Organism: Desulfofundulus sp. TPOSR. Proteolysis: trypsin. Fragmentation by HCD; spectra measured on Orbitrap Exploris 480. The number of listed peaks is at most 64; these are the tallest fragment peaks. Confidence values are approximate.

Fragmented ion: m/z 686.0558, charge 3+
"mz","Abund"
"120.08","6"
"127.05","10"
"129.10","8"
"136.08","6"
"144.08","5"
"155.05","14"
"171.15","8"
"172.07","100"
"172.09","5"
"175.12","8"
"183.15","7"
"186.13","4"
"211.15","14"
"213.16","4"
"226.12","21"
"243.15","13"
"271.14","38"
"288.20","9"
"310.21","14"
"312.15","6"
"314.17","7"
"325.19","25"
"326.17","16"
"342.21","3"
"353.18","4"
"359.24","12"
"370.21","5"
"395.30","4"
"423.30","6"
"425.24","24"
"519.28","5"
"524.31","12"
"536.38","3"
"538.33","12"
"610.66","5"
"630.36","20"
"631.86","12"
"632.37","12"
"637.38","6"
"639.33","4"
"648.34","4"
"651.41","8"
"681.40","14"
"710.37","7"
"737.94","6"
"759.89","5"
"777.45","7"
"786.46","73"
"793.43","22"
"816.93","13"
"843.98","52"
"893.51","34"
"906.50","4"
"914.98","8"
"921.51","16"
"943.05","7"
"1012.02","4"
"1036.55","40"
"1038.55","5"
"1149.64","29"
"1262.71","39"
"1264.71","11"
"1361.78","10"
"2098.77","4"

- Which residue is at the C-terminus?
  Arginine, written R.

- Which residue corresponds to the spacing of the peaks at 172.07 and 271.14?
  With a residue mass of 99.07, valine (V) matches the gap of 99.07.

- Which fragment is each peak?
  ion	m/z
y1 +R	175.12
y2 +I	288.20
y3 +A	359.24
y6 +GVD	630.36
y7 +Y	793.43
y8 +K	921.51
y9 +D	1036.55
y10 +I	1149.64
y11 +L	1262.71
y11 2+	631.86
y12 +V	1361.78
y12 2+	681.40
y13 2+ +L	737.94
y14 2+ +P	786.46
y15 2+ +D	843.98
y16 2+ +V	893.51
y17 2+ +V	943.05
b2 +GN	172.07
b3 +V	271.14
b4 +V	370.21
b12 2+	632.37
y3-NH3	342.21
y14-H2O 2+	777.45
b2-NH3	155.05
b4-NH3	353.18
a2	144.08
a3	243.15
internal-PL-CO	183.15
internal-PL	211.15
internal-PLV	310.21
internal-VDP	312.15
internal-VVD	314.17
internal-DPL	326.17
internal-PLVL	423.30
internal-VDPL	425.24
internal-PLVLI	536.38
internal-PLVLID	651.41
immonium Y	136.08

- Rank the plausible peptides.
  GNVVDPLVLIDKYGVDAIR - 99%

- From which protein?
  Methionine--tRNA ligase (metG, A0A6N7IUB2, Desulfofundulus thermobenzoicus), residues 302 to 320 (not unique: other genes encoding it, 1).

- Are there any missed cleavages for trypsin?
  1 left uncut: after K12.